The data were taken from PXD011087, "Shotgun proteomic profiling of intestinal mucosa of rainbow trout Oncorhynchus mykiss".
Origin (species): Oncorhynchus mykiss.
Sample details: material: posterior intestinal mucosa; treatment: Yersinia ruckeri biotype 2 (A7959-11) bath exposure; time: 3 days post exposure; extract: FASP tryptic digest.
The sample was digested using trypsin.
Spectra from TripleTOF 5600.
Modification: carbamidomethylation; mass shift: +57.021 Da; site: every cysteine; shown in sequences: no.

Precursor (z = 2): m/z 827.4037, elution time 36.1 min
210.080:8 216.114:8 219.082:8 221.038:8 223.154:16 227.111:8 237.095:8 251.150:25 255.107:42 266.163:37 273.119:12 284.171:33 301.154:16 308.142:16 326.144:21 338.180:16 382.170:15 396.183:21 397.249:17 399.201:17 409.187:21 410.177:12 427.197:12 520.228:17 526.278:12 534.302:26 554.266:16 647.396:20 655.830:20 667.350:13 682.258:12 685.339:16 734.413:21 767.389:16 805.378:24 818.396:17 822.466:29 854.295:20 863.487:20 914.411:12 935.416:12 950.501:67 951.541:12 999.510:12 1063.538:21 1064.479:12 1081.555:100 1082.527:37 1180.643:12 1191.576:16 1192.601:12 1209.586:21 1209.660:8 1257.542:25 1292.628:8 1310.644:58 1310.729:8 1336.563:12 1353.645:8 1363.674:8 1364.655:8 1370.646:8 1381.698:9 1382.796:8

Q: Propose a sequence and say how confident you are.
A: GNTATQMSESLHLHK
Probability: 0.99

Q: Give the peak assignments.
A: 284.17 (y2), 397.25 (y3), 647.40 (y5), 863.49 (y7), 950.50 (y8), 1081.56 (y9), 1209.59 (y10), 1310.64 (y11), 655.83 (y11^2+), 1381.70 (y12), 273.12 (b3), 1257.54 (b12), 1370.65 (b13), 1063.54 (y9-H2O), 1191.58 (y10-H2O), 1192.60 (y10-NH3), 1292.63 (y11-H2O), 1363.67 (y12-H2O), 1364.66 (y12-NH3), 255.11 (b3-H2O), 326.14 (b4-H2O), 427.20 (b5-H2O), 818.40 (parent-H2O^2+), 223.15 (internal LH-CO), 251.15 (internal LH), 338.18 (internal SLH)